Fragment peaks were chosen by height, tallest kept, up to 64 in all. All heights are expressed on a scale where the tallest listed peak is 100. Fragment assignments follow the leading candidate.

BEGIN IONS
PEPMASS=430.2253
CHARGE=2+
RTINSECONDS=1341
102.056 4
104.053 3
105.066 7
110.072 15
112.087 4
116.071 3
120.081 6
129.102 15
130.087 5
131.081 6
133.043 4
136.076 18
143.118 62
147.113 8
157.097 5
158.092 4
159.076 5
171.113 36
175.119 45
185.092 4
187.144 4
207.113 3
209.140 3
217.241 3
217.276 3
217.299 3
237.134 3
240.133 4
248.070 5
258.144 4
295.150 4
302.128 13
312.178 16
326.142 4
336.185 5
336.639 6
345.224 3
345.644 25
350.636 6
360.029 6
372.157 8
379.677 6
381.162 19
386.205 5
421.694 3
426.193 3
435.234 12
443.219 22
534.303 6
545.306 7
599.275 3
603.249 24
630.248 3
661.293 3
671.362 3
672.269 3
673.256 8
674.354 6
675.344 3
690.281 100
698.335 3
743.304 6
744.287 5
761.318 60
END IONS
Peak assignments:
mz,ion
175.119,y1 +R
435.234,y3 +PY
534.303,y4 +V
671.362,y5 +H
336.185,y5^2+
326.142,b3 +STH
158.092,y1-NH3
110.072,immonium H
112.087,immonium R-NH3
136.076,immonium Y
ID: STHVPYR
Reliability: 0.90
Next best: none close
PTMs: none | Error: +1.4 ppm | Explained intensity: 16% | Bonds covered: 4 of 6 | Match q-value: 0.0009 | Protein match: Kinesin-like protein KIF3A (KIF3A, Q9Y496) | Protein positions: 292-298 | Species: Homo sapiens

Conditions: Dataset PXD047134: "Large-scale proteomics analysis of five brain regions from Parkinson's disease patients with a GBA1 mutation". Sample from Homo sapiens. Conditions of this sample: material: brain tissue; clinical group: idiopathic Parkinson's disease. Digested with trypsin. Instrument: Q Exactive HF; fragmentation: HCD.